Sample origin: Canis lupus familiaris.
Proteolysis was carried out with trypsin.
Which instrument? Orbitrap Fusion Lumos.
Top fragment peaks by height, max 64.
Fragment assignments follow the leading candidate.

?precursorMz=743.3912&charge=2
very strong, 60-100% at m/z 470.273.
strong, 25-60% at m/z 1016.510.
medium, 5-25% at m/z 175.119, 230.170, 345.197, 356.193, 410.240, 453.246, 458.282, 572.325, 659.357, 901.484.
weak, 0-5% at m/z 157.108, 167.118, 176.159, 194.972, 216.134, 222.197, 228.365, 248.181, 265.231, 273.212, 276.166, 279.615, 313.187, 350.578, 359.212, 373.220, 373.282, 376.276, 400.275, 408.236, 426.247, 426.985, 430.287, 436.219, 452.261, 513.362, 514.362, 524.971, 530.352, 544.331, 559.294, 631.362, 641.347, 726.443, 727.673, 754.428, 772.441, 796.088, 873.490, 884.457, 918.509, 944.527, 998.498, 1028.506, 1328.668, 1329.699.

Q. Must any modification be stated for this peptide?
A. Yes, it carries a TMT 6/10/11-plex tag on the N-terminus.

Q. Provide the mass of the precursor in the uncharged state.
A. The value is 1484.768 Da, the product of (m/z − 1.00728) and 2.

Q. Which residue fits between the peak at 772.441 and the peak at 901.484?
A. With a residue mass of 129.043, glutamate (E) matches the gap of 129.043.

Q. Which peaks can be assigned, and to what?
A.
175.119: y1 +R
276.166: y2 +T
373.220: y3 +P
470.273: y4 +P
1028.506: y9
345.197: b1 +(+229.16)-D
458.282: b2 +L
572.325: b3 +N
659.357: b4 +S
772.441: b5 +L
901.484: b6 +E
1016.510: b7 +D
157.108: y1-H2O
356.193: y3-NH3
452.261: y4-H2O
453.246: y4-NH3
641.347: b4-H2O
754.428: b5-H2O
884.457: b6-NH3
998.498: b7-H2O
430.287: a2
544.331: a3
631.362: a4
873.490: a6
230.170: whole tag

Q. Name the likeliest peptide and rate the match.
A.
#1 (+229.16)-DLNSLEDPPTR - 99%